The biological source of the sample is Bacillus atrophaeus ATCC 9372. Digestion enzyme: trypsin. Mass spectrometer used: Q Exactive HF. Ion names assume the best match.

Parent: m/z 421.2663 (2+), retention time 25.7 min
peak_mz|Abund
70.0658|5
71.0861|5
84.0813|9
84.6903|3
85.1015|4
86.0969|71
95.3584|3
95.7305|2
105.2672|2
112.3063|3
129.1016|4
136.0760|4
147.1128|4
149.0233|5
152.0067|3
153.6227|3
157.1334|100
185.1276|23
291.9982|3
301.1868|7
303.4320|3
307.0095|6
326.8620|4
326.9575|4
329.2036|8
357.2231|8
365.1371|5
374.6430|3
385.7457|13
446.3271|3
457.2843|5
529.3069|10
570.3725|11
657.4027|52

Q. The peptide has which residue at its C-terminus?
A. K = lysine.

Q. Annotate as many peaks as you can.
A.
- y_1+ +K, 147.1128
- y_3+ +PG, 301.1868
- y_4+ +R, 457.2843
- y_5+ +I, 570.3725
- y_6+ +S, 657.4027
- y_6++, 329.2036
- y_7++ +L, 385.7457
- b_2+ +AL, 185.1276
- y_1-H2O+, 129.1016
- a_2+, 157.1334
- internal-SIR, 357.2231
- immonium P, 70.0658
- immonium K-NH3, 84.0813
- immonium L/I, 86.0969

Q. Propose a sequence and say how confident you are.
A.
#1 ALSIRPGK (near certain, 99%)

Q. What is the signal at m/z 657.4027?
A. m/z 657.4027 represents y_6+, namely the last 6 residues (SIRPGK), charge 1+.

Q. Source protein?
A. ATP synthase subunit a (atpB, A0ABN3ZEI7), residues 40 to 47.

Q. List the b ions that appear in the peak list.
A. b2.